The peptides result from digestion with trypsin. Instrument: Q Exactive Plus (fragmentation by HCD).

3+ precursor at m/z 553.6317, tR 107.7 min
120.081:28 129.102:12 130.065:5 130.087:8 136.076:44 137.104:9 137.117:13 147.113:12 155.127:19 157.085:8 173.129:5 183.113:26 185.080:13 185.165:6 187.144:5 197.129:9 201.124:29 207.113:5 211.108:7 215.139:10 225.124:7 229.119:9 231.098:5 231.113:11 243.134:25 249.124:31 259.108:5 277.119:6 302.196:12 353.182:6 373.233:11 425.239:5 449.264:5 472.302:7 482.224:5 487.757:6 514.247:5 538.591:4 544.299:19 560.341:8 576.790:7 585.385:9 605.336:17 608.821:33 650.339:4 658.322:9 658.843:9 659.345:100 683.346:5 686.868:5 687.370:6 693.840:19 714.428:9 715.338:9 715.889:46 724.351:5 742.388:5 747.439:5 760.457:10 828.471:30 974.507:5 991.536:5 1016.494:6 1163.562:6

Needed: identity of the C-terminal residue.
K, lysine.

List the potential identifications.
* EVITEITR(+10.01)EEFFK(+8.01), probability 99%

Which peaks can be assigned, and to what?
- 155.127: y1+
- 302.196: y2+
- 449.264: y3+
- 974.507: y7+
- 487.757: y7++
- 544.299: y8++
- 608.821: y9++
- 659.345: y10++
- 715.889: y11++
- 229.119: b2+
- 137.117: y1-H2O+
- 650.339: y10-H2O++
- 211.108: b2-H2O+
- 425.239: b4-H2O+
- 201.124: a2+
- 120.081: F immonium